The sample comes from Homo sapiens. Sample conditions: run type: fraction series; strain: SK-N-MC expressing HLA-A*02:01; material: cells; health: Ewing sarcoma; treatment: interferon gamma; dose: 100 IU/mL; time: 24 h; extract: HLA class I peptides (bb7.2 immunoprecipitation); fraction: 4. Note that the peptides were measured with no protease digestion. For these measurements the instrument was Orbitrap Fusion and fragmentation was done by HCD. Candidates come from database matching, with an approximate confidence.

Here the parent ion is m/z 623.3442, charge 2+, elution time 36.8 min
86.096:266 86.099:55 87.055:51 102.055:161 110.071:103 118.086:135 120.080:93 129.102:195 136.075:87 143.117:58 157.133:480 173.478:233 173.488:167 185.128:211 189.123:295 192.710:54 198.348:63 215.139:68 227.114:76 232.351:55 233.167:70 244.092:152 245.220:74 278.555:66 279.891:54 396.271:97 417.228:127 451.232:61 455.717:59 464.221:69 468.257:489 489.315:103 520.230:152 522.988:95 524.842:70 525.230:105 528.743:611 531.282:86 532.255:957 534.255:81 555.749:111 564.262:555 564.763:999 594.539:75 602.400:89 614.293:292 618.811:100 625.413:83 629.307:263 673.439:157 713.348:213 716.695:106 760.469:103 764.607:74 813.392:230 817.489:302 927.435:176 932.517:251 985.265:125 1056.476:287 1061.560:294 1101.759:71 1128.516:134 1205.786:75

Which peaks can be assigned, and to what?
m/z 118.086: y1
m/z 489.315: y4
m/z 602.400: y5
m/z 673.439: y6
m/z 760.469: y7
m/z 817.489: y8
m/z 932.517: y9
m/z 1061.560: y10
m/z 531.282: y10^2
m/z 185.128: b2
m/z 157.133: a2
m/z 86.096: imm L/I
m/z 102.055: imm E

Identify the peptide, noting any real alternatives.
ALEDGSALSRKV
ID confidence: almost certain, 99%
Alternative assignments: nothing close
Probably mixed in: RLM[Oxidation]DPPSNEAV/2 at m/z 622.80, with y2 189.123, b3 417.228, b4 532.255, b5 629.307, y7 713.348, b7 813.392, b8 927.435, b9 1056.476